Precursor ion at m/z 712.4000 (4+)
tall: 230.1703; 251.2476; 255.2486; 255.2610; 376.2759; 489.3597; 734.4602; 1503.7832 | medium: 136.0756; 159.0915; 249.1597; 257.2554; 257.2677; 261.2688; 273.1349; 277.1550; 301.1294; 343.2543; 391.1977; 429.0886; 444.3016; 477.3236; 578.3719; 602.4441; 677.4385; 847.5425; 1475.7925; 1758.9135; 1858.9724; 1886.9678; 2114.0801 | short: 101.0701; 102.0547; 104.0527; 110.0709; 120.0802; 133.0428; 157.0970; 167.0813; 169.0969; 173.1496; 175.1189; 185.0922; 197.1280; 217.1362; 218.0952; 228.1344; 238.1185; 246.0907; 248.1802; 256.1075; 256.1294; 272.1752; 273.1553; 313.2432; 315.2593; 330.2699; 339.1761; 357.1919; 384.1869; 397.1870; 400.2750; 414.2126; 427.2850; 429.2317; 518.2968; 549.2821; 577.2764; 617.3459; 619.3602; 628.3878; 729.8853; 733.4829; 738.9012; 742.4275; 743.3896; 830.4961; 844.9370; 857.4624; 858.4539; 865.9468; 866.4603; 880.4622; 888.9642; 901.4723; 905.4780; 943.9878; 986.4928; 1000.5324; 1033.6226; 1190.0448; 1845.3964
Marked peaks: 376.2759 = y1; 489.3597 = y2; 602.4441 = y3; 733.4829 = y4; 343.2543 = b1; 444.3016 = b2; 628.3878 = b4; 742.4275 = b5; 857.4624 = b6; 986.4928 = b7; 1503.7832 = b9; 1758.9135 = b12; 1886.9678 = b13; 943.9878 = b13 2+; 1000.5324 = b14 2+; 2114.0801 = b15; 830.4961 = y5-NH3; 743.3896 = b9-H2O 2+; 315.2593 = a1; 1475.7925 = a9; 1858.9724 = a13; 238.1185 = int. PSA-H2O; 256.1294 = int. PSA; 384.1869 = int. PSAQ; 101.0701 = imm(Q); 102.0547 = imm(E); 104.0527 = imm(M); 133.0428 = imm(C(cam)); 230.1703 = tag ion
Rank 1: (tmt)-LTPSNDEC(cam)K(tmt)PSAQLNMLIK(tmt)
How sure: high
PTMs: a TMT 6/10/11-plex tag on the N-terminus, carbamidomethylation on C8, a TMT 6/10/11-plex tag on K9 and a TMT 6/10/11-plex tag on K19; Elemental formula: C115[13C]12H215N28[15N]3O37S2; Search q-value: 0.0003; Measured neutral mass: 2845.571 Da; Order not shown by the fragments: P3-S4, C8-K9, P10-A12

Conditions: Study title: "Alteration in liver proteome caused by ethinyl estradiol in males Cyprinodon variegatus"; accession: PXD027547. The sample originates from Cyprinodon variegatus. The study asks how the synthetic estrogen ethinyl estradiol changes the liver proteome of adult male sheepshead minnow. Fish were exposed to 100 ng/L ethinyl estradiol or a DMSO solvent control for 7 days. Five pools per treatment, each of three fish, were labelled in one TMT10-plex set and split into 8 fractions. Recorded for this sample: run type: fraction series; material: liver; sex: male; TMT mix: 5 ethinyl estradiol 100 ng/L pools and 5 solvent control (DMSO) pools; time: 7 days exposure. Protease for the digest: trypsin. Data were collected on LTQ Orbitrap Elite.